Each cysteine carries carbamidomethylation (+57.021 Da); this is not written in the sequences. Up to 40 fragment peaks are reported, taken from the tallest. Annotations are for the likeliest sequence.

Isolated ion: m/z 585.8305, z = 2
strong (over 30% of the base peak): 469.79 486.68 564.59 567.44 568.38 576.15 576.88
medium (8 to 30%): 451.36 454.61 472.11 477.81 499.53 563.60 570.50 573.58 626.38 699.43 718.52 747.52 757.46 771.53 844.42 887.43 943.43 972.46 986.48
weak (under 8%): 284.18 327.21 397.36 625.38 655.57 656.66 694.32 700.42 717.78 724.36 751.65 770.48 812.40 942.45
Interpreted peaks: 284.18 y2 +VR(+10.01); 626.38 y5 +TQL; 757.46 y6 +M; 844.42 y7 +S; 972.46 y8 +Q; 486.68 y8++; 327.21 b3 +VVQ; 887.43 b8; 986.48 b9 +V; 477.81 y8-H2O++; 576.88 prec-H2O++
Assignment: VVQSMTQLVR(+10.01)
Conf.: very high, 99%
Modified residues: a heavy SILAC label on R10 | Theoretical neutral mass: 1169.6466 Da | Precursor error: -0.1 ppm | Cleavages seen: 6 of 9 | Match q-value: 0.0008 | Measured neutral mass: 1169.646 Da

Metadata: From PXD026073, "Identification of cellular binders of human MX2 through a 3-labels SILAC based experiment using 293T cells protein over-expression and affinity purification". Material from Homo sapiens was analysed. Experimental condition: strain: 293T; material: cell lysate; extract: streptavidin affinity purification. For digestion, trypsin was used. The instrument used was LTQ Orbitrap Velos. Fragment m/z values are accurate only to about 0.5.